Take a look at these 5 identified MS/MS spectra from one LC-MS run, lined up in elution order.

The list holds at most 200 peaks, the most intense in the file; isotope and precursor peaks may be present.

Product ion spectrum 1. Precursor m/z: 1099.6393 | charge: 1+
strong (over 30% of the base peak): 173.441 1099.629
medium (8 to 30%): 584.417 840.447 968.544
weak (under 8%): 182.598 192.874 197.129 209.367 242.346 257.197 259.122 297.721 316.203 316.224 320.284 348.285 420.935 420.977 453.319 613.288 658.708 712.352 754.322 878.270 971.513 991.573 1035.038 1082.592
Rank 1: KEEEPVKKI (confidence 95%)
Elemental formula: C49H86N12O16 | Mass error: +3.2 ppm | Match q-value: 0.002
Annotated peaks:
584.417: y5
613.288: b5
712.352: b6
840.447: b7
968.544: b8
453.319: internal PVKK

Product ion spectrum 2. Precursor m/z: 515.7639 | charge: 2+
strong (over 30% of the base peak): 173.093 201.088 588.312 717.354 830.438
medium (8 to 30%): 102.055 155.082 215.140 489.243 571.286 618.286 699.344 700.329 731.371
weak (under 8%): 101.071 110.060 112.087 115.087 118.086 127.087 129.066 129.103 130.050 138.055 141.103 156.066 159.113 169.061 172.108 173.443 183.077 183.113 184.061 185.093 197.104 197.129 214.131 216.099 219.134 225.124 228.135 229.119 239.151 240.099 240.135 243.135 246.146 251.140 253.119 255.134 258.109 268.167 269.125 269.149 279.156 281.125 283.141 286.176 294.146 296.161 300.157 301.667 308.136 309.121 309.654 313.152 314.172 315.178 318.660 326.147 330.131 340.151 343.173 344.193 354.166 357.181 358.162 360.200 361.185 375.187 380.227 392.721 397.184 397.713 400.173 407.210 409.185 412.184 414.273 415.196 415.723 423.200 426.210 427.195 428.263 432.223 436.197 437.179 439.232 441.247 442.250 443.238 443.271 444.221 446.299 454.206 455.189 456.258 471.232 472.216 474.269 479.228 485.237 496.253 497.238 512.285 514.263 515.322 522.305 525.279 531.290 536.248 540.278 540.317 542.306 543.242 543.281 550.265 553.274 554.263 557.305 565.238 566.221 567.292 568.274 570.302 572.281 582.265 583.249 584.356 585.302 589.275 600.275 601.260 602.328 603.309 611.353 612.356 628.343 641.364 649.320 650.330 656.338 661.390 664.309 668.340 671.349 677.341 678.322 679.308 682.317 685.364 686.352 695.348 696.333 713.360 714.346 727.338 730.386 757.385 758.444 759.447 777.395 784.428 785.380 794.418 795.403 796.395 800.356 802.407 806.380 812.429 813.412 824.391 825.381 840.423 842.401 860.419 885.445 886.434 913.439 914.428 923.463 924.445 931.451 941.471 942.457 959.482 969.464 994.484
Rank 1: AELEGREQV (confidence 99%)
Elemental formula: C42H71N13O17 | Mass error: +4.0 ppm | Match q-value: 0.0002
Annotated peaks:
118.086: y1
246.146: y2
375.187: y3
531.290: y4
588.312: y5
717.354: y6
830.438: y7
415.723: y7 2+
959.482: y8
201.088: b2
314.172: b3
656.338: b6
785.380: b7
913.439: b8
228.135: y2-H2O
229.119: y2-NH3
357.181: y3-H2O
358.162: y3-NH3
570.302: y5-H2O
571.286: y5-NH3
699.344: y6-H2O
700.329: y6-NH3
812.429: y7-H2O
813.412: y7-NH3
407.210: y7-NH3 2+
941.471: y8-H2O
942.457: y8-NH3
183.077: b2-H2O
296.161: b3-H2O
173.093: a2
286.176: a3
628.343: a6
757.385: a7
885.445: a8
214.131: internal GR
215.140: internal EL-CO
225.124: internal EL-H2O
240.099: internal EQ-H2O
243.135: internal EL
258.109: internal EQ
300.157: internal LEG
343.173: internal EGR
456.258: internal LEGR
471.232: internal GREQ
472.216: internal EGRE
101.071: imm(Q)
102.055: imm(E)
112.087: imm(R-NH3)
315.178: b3 isotope

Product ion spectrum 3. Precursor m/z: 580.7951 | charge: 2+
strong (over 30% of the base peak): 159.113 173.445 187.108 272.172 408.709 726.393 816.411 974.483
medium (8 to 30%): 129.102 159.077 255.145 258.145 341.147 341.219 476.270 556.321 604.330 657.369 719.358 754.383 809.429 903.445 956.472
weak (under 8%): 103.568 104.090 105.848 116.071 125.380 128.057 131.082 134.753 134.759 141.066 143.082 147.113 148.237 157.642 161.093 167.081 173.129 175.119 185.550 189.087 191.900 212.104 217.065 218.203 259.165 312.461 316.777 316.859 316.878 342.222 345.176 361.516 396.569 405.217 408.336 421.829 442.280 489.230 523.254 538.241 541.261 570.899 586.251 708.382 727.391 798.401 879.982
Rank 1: SVASPDGASLEK (confidence 99%)
Elemental formula: C48H81N13O20 | Mass error: +3.1 ppm | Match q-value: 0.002
Annotated peaks:
147.113: y1
476.270: y4
604.330: y6
719.358: y7
816.411: y8
408.709: y8 2+
903.445: y9
974.483: y10
187.108: b2
258.145: b3
345.176: b4
129.102: y1-H2O
798.401: y8-H2O
956.472: y10-H2O
159.113: a2
131.082: internal AS-CO
141.066: internal AS-H2O
159.077: internal AS
341.147: internal PDGA
541.261: internal PDGASL

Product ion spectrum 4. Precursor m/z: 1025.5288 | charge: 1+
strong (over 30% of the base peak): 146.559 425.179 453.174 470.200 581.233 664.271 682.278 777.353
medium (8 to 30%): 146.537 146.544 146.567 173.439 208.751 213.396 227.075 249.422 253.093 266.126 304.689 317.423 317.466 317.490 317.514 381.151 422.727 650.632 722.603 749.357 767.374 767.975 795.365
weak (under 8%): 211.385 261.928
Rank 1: AEDHQTLLV (confidence 98%)
Elemental formula: C44H72N12O16 | Mass error: +2.5 ppm | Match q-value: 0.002
Annotated peaks:
453.174: b4
581.233: b5
682.278: b6
795.365: b7
664.271: b6-H2O
777.353: b7-H2O
425.179: a4
767.374: a7
253.093: internal DH
266.126: internal HQ
381.151: internal DHQ

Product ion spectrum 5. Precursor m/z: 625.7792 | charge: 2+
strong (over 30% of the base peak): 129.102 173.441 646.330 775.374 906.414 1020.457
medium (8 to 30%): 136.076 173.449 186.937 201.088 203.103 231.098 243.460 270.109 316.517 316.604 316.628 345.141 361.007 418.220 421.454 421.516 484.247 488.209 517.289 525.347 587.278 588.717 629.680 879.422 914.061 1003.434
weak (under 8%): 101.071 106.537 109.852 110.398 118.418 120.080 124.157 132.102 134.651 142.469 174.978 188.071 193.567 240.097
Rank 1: TENMEEVGRW (confidence 99%)
Elemental formula: C52H79N15O19S | Mass error: +3.3 ppm | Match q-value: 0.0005
Annotated peaks:
418.220: y3
517.289: y4
646.330: y5
775.374: y6
906.414: y7
1020.457: y8
231.098: b2
345.141: b3
1003.434: y8-NH3
203.103: a2

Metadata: The specimen is from Homo sapiens. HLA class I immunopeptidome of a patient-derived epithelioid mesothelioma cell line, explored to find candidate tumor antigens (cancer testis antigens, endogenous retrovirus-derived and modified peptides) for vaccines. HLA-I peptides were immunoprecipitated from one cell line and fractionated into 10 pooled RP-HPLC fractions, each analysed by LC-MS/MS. No protease step here; the peptides were measured undigested. Recorded on Orbitrap Fusion.